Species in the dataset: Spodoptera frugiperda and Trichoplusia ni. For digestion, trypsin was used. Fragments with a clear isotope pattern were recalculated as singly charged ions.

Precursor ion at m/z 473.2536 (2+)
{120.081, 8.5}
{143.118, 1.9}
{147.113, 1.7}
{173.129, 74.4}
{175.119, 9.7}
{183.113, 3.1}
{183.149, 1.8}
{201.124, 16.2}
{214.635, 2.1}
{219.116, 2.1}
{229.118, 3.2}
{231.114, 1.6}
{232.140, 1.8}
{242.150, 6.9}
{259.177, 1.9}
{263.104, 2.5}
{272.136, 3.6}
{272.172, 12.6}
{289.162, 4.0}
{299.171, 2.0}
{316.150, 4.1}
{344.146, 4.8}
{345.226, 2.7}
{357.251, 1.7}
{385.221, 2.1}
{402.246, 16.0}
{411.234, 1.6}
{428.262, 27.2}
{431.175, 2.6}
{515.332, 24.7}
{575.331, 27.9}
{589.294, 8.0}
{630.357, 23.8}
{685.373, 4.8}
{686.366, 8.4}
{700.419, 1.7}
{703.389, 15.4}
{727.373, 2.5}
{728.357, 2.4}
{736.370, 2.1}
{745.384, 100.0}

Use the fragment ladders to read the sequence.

Precursor m/z 473.2536, charge 2+, neutral mass 944.493 Da.

Reading the y ions from the C-terminus, with water plus a proton (19.018) as the start:
y1 175.119: +156.101 = R
y2 289.162: +114.043 = N
y3 402.246: +113.084 = L/I
y4 515.332: +113.086 = L/I
y5 630.357: +115.025 = D
y6 745.384: +115.027 = D
Last y ion to MH+: 200.12 = perhaps L/I + S, or T + V (order unknown)

b series, read from the N-terminus, beginning at a proton (1.007):
b2 201.124: +200.117 = perhaps L/I + S, or T + V (order unknown)
b3 316.150: +115.026 = D
b4 431.175: +115.025 = D

These singly charged ions give only part of the sequence: {200.117}DDLLNR. L stands for leucine or isoleucine, which have the same mass.

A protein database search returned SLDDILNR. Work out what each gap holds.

200.117 = SL (calculated 200.116)
Peptide mass: 944.493 Da (calculated).

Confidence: near certain
Matched peaks: 173.129 -> a2, 175.119 -> y1, 183.113 -> b2-H2O, 201.124 -> b2, 229.118 -> internal LD, 272.136 -> y2-NH3, 289.162 -> y2, 316.150 -> b3, 344.146 -> internal LDD, 385.221 -> y3-NH3, 402.246 -> y3, 431.175 -> b4, 515.332 -> y4, 630.357 -> y5, 727.373 -> y6-H2O, 728.357 -> y6-NH3, 745.384 -> y6